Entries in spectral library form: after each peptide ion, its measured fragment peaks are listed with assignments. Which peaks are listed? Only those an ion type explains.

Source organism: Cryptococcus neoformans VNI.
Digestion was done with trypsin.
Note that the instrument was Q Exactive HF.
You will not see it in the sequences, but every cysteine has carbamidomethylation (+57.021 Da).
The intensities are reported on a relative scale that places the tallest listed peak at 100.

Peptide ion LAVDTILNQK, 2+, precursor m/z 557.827
72.081	45	imm. V
74.061	1	imm. T
84.081	2	imm. K-NH3
86.097	86	imm. L/I
129.102	4	y1-H2O
130.086	3	y1-NH3
143.118	4	int. AV-CO
147.113	5	y1
157.133	61	a2
171.113	5	int. AV
185.128	100	b2
187.108	4	int. VD-CO
187.144	1	int. TI-CO
215.102	10	int. VD
215.139	4	int. TI
228.134	1	int. LN
243.109	1	int. NQ
258.145	3	y2-NH3
275.171	4	y2
284.196	9	b3
286.140	3	int. AVD
298.138	1	int. VDT-H2O
316.149	3	int. VDT
330.165	3	int. DTI
372.186	2	y3-NH3
389.214	21	y3
399.223	6	b4
443.248	2	int. DTIL
456.761	4	y8-H2O++
465.765	3	y8++
482.259	2	b5-H2O
500.271	3	b5
502.298	21	y4
613.355	1	b6
615.383	10	y5
716.429	12	y6
813.450	1	y7-H2O
831.454	12	y7
930.529	5	y8
Confidence: 99%